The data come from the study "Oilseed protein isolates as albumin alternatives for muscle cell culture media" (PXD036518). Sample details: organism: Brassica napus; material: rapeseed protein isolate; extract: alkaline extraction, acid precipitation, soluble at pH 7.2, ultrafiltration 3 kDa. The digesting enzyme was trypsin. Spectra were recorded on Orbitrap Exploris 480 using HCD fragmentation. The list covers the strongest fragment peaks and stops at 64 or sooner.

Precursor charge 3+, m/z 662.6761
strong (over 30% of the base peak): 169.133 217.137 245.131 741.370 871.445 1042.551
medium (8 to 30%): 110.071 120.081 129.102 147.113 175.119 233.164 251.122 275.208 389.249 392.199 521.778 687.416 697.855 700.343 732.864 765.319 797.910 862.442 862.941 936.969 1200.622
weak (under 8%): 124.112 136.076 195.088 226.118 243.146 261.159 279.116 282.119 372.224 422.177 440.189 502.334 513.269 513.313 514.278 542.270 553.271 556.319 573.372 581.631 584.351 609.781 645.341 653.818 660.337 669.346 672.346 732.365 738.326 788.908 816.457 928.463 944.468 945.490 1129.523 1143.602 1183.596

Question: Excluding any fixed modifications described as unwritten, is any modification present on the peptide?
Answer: No, nothing to report.

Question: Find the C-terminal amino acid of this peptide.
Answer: Lysine [K].

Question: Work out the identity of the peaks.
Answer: y1 at 147.113; y2 at 275.208; y3 at 389.249; y4 at 502.334; y5 at 573.372; y6 at 687.416; y7 at 816.457; y8 at 945.490; y9 at 1042.551; y9²⁺ at 521.778; y10 at 1143.602; y11 at 1200.622; y12²⁺ at 669.346; y13²⁺ at 697.855; y14²⁺ at 741.370; y15²⁺ at 797.910; y16²⁺ at 871.445; y17²⁺ at 936.969; b2 at 245.131; b3 at 392.199; b9 at 944.468; y1-H2O at 129.102; y3-NH3 at 372.224; y8-NH3 at 928.463; y9-NH3²⁺ at 513.269; y11-NH3 at 1183.596; y12-H2O²⁺ at 660.337; y14-H2O²⁺ at 732.365; y14-NH3²⁺ at 732.864; y15-H2O²⁺ at 788.908; y16-H2O²⁺ at 862.442; y16-NH3²⁺ at 862.941; a2 at 217.137; internal GH at 195.088; internal FL-CO at 233.164; internal NK at 243.146; internal MF-CO at 251.122; internal FL at 261.159; internal MF at 279.116; internal SGH at 282.119; imm(H) at 110.071; imm(F) at 120.081

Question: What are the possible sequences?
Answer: {"LMFLSGHGTPEENALNKK": 0.99}

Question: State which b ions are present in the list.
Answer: b2, b3 and b9.